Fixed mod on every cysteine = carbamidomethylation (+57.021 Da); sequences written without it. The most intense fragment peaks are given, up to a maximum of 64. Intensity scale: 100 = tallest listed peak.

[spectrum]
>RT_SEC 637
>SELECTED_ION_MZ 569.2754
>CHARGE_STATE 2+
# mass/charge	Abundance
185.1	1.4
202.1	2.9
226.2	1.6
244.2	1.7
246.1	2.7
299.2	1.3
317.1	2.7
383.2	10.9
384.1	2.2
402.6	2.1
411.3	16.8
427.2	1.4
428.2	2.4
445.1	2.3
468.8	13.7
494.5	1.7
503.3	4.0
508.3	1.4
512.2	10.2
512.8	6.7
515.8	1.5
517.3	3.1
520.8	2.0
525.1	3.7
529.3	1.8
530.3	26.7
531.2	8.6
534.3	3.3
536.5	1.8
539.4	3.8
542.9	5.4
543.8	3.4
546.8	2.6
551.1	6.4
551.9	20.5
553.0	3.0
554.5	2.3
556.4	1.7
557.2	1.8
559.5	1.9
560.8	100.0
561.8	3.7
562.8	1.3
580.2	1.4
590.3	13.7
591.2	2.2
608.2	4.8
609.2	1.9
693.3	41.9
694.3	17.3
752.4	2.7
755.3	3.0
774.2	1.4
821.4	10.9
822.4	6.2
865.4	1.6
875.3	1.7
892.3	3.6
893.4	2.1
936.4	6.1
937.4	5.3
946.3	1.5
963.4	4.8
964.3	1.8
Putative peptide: NSDKYFHAR
Match probability: 0.99
Backbone bonds with an ion: 8 of 8
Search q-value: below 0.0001
Observed mass: 1136.536 Da
Residues whose order the peaks leave open: none
Ion assignments: 693.3 y5, 530.3 y4, 694.3 y5 iso1, 411.3 y6++, 590.3 b5-H2O, 468.8 y7++, 383.2 y3, 821.4 y6, 512.2 y8++, 531.2 y4 iso1, 822.4 y6 iso1, 936.4 y7, 963.4 b8, 608.2 b5, 892.3 b7, 755.3 b6, 202.1 b2, 317.1 b3, 246.1 y2, 428.2 b4-NH3, 445.1 b4, 384.1 y3 iso1, 893.4 b7 iso1, 609.2 b5 iso1, 964.3 b8 iso1

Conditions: The sample was obtained from Mus musculus. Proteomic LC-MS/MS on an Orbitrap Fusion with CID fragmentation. Experimental condition: material: pulmonary artery smooth muscle cells; genotype: BMPR2 mutant, PERK conditional knockout; treatment: hypoxia. Enzyme: trypsin. Instrument | Orbitrap Fusion ETD. Low-resolution MS/MS; allow 0.5 m/z on fragment masses.